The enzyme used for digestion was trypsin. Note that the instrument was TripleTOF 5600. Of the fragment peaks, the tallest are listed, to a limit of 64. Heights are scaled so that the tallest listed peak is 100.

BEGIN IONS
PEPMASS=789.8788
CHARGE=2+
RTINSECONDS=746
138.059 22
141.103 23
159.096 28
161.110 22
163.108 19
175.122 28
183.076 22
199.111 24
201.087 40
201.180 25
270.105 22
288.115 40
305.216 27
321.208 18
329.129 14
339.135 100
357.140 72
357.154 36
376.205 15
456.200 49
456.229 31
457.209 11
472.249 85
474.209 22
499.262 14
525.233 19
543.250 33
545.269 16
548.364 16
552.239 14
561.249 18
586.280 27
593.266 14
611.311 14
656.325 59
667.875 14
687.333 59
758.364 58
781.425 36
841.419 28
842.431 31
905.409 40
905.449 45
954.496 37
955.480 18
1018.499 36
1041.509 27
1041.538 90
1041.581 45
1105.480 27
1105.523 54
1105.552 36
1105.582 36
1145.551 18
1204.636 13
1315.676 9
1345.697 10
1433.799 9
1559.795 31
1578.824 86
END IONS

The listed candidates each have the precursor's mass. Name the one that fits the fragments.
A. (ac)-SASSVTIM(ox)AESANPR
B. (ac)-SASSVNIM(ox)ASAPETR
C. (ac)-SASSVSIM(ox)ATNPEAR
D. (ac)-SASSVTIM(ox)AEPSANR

Choose C, (ac)-SASSVSIM(ox)ATNPEAR.

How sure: 99%
Peak annotations: {"y1": 175.122, "y4": 472.249, "y5": 586.280, "y6": 687.333, "y7": 758.364, "y8": 905.409, "y9": 1018.499, "y10": 1105.523, "b2": 201.087, "b3": 288.115, "b5": 474.209, "b6": 561.249, "y9-CH4SO": 954.496, "b2-H2O": 183.076, "b3-H2O": 270.105, "b4-H2O": 357.140, "b5-H2O": 456.200, "b6-H2O": 543.250, "b7-H2O": 656.325}